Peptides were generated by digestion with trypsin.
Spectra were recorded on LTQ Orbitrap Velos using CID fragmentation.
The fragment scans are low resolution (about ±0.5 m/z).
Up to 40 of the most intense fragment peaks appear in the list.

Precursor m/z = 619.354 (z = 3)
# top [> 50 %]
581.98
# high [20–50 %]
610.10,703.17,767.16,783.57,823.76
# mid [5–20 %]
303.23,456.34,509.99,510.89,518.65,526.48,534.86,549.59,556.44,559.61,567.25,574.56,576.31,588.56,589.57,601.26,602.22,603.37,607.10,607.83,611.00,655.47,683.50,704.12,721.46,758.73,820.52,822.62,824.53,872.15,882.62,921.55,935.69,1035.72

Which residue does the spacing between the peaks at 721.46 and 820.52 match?
The gap amounts to 99.06; the matching residue is valine (V) at residue mass 99.07.

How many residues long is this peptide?
17 amino acid residues.

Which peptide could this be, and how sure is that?
LPLQGTVLITVTDSDKR
Confidence: very strong, 99%
Other candidates: none close

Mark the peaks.
  303.23 y2
  509.99 b10-H2O++
  559.61 b11-H2O++
  574.56 y10++
  581.98 y16+++
  610.10 b12-H2O++
  703.17 y13++
  721.46 y6
  767.16 y14++
  820.52 y7
  822.62 b8
  823.76 y15++
  872.15 y16++
  921.55 y8
  935.69 b9

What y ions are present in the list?
y2, y6, y7, y8, y10, y13, y14, y15 and y16.

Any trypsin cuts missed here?
1, located after K16.

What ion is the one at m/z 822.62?
Assignment for m/z 822.62: b8, i.e. the first 8 residues (LPLQGTVL), charge 1+.

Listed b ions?
b8 and b9.